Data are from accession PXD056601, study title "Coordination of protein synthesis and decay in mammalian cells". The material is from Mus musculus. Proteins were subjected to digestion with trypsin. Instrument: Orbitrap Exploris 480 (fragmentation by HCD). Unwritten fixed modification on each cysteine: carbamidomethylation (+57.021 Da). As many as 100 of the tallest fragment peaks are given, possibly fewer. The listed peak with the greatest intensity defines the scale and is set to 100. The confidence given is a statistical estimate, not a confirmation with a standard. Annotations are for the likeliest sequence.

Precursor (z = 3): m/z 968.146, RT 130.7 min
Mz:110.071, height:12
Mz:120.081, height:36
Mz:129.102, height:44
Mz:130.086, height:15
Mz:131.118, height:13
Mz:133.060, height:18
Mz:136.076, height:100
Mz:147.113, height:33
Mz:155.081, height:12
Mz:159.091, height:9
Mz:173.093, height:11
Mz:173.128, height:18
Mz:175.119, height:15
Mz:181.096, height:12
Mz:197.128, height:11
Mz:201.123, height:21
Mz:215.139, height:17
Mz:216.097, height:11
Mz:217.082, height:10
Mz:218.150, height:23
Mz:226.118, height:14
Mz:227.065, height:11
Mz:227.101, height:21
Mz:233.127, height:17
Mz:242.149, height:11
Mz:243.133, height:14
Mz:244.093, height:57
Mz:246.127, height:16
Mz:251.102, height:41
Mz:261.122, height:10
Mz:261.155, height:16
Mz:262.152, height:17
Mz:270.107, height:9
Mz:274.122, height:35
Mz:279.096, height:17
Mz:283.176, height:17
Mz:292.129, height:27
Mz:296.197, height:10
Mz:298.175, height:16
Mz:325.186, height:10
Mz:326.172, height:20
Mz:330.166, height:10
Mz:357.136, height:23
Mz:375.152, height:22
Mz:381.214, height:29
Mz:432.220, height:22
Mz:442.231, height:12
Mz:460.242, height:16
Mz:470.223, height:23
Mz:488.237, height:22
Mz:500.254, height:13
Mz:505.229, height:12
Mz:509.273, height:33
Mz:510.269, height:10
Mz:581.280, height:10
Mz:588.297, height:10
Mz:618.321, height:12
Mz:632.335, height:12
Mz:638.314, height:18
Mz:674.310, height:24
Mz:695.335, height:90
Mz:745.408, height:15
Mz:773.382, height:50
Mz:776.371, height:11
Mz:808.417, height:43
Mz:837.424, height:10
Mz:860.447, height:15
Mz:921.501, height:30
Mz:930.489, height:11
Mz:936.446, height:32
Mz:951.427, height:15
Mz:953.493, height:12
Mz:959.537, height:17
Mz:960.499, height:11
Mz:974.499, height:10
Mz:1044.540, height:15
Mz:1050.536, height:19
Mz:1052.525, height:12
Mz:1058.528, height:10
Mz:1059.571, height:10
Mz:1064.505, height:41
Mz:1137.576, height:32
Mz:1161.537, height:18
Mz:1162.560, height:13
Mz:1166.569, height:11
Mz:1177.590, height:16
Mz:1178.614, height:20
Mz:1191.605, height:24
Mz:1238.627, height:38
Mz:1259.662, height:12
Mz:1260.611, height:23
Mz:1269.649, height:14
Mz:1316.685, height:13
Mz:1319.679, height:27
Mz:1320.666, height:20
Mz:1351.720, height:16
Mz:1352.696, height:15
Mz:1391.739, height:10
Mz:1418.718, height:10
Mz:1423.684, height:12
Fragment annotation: 147.113 y1 +K, 218.150 y2 +A, 381.214 y3 +Y, 509.273 y5 +GA, 638.314 y6 +E, 695.335 y7 +G, 808.417 y8 +L, 921.501 y9 +L, 1050.536 y10 +E, 1137.576 y11 +S, 1238.627 y12 +T, 1351.720 y13 +L, 173.093 b2 +AT, 375.152 b4 +DS, 488.237 b5 +L, 1161.537 b11, 581.280 b11++, 1260.611 b12 +V, 1423.684 b13 +Y, 776.371 b14++ +Q, 129.102 y1-H2O, 130.086 y1-NH3, 201.123 y2-NH3, 155.081 b2-H2O, 270.107 b3-H2O, 357.136 b4-H2O, 470.223 b5-H2O, 460.242 a5, 244.093 int(GEG), 283.176 int(PGK), 292.129 int(GAY), 298.175 int(SLP), 330.166 int(SEL), 120.081 imm F, 136.076 imm Y
Call: ATDSLPGKFEDVYQLTSELLGEGAYAK
Assignment confidence: 99%
Modified residues: none
Monoisotopic mass: 2901.4284 Da
Matched intensity: 48%
Protein match: MAP kinase-interacting serine/threonine-protein kinase 1 (Mknk1, O08605)
Precursor neutral mass: 2901.416 Da